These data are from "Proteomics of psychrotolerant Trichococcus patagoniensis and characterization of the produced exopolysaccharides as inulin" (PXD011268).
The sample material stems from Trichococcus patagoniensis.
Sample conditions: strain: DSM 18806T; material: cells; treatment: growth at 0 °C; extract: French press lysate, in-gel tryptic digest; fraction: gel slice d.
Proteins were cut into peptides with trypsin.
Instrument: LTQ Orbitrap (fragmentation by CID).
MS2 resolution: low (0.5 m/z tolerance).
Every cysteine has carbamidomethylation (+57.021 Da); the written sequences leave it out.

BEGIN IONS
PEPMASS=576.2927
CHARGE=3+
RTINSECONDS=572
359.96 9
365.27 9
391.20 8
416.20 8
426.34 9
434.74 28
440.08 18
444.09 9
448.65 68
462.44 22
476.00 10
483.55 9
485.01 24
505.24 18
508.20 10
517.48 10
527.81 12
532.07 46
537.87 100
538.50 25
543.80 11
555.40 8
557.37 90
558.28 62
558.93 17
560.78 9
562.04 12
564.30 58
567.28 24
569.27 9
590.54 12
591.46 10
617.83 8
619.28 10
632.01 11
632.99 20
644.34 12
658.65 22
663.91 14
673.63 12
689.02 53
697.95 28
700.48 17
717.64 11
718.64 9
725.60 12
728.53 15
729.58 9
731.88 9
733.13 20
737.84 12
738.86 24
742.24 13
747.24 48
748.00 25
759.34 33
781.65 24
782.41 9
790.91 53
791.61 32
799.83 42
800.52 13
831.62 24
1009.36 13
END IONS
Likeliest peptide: DRETQEHLQKEVSK
Certainty: 90%
Formula: C71H119N23O27 | Monoisotopic mass: 1725.8646 Da | Mass error: -4.8 ppm | Share of listed intensity explained: 31% | Bond coverage: 10 of 13 | Measured neutral mass: 1725.856 Da | Residues whose order the peaks leave open: D1-R2, T4-E6
Fragment assignments: 448.65 (b_7^2+), 462.44 (y_4), 485.01 (y_8^2+), 505.24 (b_8^2+), 569.27 (b_9^2+), 590.54 (y_5), 663.91 (y_11^2+), 689.02 (b_11-H2O^2+), 697.95 (b_11^2+), 700.48 (y_6-H2O), 728.53 (y_12^2+), 747.24 (b_12^2+), 759.34 (b_6), 790.91 (b_13^2+), 831.62 (y_7)